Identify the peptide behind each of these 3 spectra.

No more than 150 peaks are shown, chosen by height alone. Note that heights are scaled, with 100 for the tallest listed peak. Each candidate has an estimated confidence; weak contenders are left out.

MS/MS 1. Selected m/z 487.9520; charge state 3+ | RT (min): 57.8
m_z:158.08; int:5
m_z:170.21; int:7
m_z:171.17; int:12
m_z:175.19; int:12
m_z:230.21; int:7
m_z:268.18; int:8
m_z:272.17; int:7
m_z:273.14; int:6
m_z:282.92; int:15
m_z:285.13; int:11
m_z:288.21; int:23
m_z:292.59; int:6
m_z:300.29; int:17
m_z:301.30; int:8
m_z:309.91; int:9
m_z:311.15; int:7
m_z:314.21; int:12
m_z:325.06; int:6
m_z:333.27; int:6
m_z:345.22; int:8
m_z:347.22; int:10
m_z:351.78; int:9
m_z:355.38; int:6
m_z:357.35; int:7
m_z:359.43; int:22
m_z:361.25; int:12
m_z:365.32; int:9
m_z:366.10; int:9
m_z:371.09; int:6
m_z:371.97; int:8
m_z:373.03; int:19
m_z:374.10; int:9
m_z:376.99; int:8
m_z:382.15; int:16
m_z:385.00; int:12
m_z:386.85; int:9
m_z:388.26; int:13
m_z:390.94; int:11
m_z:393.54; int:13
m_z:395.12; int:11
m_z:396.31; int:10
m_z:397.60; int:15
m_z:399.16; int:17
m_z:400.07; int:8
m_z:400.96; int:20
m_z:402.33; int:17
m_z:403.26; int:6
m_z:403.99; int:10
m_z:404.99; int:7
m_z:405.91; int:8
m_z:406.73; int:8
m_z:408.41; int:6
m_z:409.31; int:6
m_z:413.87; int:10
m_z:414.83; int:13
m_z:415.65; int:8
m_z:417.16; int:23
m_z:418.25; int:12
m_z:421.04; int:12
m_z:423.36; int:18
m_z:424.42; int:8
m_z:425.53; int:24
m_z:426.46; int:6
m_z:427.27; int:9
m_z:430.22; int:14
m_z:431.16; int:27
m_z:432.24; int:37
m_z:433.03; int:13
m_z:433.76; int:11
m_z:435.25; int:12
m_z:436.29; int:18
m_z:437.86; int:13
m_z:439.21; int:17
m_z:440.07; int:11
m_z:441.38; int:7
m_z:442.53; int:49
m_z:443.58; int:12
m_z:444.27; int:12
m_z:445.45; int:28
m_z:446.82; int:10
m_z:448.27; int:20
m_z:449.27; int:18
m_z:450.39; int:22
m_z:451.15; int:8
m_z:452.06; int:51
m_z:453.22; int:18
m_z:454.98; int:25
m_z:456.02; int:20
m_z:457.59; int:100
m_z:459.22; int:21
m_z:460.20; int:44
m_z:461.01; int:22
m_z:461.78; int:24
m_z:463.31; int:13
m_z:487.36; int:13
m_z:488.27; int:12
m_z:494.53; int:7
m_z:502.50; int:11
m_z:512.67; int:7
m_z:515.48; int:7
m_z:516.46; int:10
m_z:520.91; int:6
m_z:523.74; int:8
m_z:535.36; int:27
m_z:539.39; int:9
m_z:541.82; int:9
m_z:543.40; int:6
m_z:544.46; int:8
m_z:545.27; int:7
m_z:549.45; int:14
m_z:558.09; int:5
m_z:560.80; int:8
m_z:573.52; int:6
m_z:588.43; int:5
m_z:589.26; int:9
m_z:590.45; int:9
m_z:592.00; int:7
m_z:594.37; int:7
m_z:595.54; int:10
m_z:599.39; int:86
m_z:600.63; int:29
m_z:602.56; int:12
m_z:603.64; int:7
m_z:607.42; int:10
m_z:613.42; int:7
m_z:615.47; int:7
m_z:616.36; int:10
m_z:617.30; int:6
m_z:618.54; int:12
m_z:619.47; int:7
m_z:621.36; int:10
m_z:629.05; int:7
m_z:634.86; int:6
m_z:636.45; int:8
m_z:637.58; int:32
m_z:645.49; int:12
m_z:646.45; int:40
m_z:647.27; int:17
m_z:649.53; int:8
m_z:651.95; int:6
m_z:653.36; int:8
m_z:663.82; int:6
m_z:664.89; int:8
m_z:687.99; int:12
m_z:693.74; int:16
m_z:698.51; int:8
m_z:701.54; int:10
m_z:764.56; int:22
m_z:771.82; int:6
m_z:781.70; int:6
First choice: VAPPGLTQVPQVQK - high
Fragment assignments:
171.17	b2
268.18	b3
365.32	b4
413.87	y7²⁺
432.24	b9²⁺
535.36	b6
549.45	y10²⁺
599.39	y5
636.45	b7
637.58	y12-H2O²⁺
646.45	y12²⁺
698.51	y6
764.56	b8

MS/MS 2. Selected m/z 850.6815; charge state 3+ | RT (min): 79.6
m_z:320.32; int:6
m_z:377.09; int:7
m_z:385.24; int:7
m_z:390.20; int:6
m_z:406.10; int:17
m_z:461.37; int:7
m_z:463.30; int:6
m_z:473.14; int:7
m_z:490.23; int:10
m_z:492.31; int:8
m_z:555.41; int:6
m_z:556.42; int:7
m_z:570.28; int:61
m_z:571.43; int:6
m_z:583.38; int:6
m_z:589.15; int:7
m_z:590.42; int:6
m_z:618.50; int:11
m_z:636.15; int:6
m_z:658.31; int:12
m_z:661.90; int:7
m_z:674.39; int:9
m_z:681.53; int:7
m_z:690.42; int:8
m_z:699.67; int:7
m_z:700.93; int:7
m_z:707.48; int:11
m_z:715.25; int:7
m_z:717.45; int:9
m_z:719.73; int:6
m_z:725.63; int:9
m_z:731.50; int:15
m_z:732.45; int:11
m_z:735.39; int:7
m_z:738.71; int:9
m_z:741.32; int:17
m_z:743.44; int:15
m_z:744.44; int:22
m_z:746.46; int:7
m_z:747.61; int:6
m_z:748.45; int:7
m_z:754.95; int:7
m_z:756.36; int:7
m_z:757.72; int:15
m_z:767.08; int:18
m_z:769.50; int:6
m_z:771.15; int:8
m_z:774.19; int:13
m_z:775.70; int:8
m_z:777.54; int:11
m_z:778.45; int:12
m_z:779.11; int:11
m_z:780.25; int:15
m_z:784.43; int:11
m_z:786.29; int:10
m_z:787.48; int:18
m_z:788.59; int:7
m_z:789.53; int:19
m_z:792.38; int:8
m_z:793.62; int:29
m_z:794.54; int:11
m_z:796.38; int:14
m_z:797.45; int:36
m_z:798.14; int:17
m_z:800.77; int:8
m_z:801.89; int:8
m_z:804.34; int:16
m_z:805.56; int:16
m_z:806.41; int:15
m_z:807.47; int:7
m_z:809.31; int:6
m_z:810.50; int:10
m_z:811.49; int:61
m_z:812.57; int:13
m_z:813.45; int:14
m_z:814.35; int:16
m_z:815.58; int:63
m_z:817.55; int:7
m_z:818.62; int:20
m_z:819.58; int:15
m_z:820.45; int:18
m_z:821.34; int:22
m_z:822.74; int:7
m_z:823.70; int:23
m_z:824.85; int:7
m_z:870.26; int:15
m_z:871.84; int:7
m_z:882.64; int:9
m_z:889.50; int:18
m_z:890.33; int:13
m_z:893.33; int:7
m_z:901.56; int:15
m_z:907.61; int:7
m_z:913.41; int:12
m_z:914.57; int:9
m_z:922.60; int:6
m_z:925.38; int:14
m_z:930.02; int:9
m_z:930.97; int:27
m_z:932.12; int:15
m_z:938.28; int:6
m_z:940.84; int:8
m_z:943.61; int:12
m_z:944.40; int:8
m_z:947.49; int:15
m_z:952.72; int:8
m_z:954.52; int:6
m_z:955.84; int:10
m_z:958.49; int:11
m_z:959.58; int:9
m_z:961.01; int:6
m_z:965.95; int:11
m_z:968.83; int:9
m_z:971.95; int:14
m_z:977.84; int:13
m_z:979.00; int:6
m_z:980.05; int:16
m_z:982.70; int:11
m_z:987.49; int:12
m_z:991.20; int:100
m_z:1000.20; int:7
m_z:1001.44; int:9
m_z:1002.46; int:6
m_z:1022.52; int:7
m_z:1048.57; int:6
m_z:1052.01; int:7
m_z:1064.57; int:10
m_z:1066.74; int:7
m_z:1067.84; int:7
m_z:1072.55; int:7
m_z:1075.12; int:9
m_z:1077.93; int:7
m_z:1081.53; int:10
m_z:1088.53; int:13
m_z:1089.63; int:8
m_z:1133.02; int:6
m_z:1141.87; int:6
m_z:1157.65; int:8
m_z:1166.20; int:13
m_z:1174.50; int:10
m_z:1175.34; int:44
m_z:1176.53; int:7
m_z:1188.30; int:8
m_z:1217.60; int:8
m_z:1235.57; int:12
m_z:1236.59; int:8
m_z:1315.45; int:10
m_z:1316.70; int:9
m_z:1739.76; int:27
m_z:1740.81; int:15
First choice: TGTC[+57.0215]NFDEYFSEGC[+57.0215]APGSPPNSR - fairly high
Fragment assignments:
570.28	y5
571.43	y5 iso1
658.31	y13²⁺
661.90	b11²⁺
681.53	b6
717.45	b12-H2O²⁺
754.95	b13²⁺
796.38	b7
811.49	y8
812.57	y8 iso1
813.45	y15²⁺
882.64	y9
925.38	b8
947.49	b17²⁺
991.20	b18²⁺
1088.53	b9
1089.63	b9 iso1
1217.60	b10-H2O
1235.57	b10
1236.59	b10 iso1
1315.45	y13
1739.76	b15
1740.81	b15 iso1

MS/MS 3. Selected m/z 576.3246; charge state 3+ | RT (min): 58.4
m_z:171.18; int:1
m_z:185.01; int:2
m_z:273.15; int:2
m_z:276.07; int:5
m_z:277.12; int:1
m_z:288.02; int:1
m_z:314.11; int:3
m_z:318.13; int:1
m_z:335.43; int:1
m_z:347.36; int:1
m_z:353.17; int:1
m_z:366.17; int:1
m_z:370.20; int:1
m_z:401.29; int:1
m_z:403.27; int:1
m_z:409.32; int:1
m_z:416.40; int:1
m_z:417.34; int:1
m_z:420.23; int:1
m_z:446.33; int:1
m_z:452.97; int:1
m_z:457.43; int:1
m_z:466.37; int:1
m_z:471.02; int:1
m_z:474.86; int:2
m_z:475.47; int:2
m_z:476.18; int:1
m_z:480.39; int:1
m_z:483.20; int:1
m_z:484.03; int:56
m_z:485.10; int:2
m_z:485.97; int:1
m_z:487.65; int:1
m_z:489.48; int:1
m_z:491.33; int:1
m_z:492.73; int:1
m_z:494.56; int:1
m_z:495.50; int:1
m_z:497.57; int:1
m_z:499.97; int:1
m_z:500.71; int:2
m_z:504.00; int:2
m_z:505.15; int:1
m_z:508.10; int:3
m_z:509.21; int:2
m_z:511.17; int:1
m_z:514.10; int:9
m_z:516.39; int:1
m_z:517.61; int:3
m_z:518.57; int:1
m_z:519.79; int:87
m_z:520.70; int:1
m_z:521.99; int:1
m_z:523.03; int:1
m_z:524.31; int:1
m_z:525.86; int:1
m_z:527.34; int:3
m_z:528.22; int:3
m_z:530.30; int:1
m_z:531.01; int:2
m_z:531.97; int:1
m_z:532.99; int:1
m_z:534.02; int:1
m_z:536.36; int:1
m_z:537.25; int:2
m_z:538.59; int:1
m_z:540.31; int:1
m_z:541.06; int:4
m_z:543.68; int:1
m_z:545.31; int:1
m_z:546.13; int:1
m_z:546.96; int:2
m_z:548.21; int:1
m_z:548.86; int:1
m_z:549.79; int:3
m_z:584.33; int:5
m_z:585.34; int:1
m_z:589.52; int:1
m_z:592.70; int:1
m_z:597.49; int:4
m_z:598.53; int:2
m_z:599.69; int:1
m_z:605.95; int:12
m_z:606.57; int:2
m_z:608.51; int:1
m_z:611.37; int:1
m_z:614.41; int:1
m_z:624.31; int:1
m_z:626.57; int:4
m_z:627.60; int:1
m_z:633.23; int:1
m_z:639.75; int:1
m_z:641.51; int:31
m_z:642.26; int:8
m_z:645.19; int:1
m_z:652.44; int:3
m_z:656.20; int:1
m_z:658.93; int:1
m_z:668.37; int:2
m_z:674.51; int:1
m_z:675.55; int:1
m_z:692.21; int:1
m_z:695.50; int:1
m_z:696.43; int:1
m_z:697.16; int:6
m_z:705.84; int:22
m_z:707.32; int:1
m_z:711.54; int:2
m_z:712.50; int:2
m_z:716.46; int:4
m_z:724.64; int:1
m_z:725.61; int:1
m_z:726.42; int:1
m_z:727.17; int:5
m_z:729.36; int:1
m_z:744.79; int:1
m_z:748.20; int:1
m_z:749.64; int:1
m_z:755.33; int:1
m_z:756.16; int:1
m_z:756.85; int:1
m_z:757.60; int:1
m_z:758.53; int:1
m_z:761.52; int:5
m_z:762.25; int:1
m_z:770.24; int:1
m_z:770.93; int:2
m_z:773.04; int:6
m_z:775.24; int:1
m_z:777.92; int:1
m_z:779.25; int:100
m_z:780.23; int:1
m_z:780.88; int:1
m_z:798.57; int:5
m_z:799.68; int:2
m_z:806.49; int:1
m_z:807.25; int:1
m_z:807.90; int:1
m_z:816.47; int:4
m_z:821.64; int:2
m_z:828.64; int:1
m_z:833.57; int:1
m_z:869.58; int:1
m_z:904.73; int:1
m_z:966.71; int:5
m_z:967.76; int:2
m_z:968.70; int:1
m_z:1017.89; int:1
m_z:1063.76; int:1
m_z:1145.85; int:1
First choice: AVFQANQENVPILKR - high
Fragment assignments:
514.10	y13-NH3³⁺ or y13-H2O³⁺
519.79	y13³⁺
605.95	y10²⁺
626.57	y5
627.60	y5 iso1
641.51	y11²⁺
705.84	y12²⁺
779.25	y13²⁺

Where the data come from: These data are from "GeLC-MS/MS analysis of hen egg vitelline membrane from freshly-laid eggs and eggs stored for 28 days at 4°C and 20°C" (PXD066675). Sample origin: Gallus gallus. The study asks how the proteome of the hen egg vitelline membrane changes during 28 days of egg storage at 4 °C and at 20 °C. Membranes from freshly laid eggs and from stored eggs were pooled (six pools of four eggs per condition) and analysed by label-free GeLC-MS/MS in technical triplicate. Enzymatic digestion was performed using trypsin. What were the spectra measured on? LTQ Orbitrap Velos. Fragment tolerance: 0.5 m/z.